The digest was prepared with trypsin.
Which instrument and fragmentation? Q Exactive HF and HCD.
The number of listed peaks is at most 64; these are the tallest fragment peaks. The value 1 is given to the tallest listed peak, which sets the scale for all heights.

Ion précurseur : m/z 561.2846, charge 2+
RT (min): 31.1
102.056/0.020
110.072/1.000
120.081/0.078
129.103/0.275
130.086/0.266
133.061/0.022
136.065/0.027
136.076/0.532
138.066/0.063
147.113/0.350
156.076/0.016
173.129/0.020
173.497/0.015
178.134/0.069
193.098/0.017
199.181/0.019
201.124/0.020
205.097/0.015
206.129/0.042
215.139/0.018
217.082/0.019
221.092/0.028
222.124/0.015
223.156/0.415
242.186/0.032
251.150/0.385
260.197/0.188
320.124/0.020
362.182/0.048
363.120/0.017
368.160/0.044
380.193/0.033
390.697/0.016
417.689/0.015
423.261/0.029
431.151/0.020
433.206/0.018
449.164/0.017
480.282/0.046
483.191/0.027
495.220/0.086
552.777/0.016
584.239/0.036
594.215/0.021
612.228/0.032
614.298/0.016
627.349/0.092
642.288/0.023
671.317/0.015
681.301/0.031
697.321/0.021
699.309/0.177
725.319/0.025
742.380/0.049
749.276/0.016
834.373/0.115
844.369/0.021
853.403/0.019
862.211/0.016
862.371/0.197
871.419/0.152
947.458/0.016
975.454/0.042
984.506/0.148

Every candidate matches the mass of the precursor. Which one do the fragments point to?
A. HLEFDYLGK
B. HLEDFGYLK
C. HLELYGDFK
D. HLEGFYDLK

Best fit: B

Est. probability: 99%
Fragment assignments:
102.056 → immonium E
110.072 → immonium H
120.081 → immonium F
129.103 → y1-H2O
130.086 → y1-NH3
136.076 → immonium Y
147.113 → y1
193.098 → int GY-CO
205.097 → int FG
221.092 → int GY
223.156 → a2
242.186 → y2-H2O
251.150 → b2
260.197 → y2
320.124 → int DFG
362.182 → b3-H2O
368.160 → int FGY
380.193 → b3
423.261 → y3
449.164 → int EDFG
480.282 → y4
483.191 → int DFGY
495.220 → b4
552.777 → precursor-NH3(2+)
627.349 → y5
642.288 → b5
671.317 → a6
681.301 → b6-H2O
699.309 → b6
742.380 → y6
834.373 → a7
844.369 → b7-H2O
853.403 → y7-H2O
862.371 → b7
871.419 → y7
947.458 → a8
975.454 → b8
984.506 → y8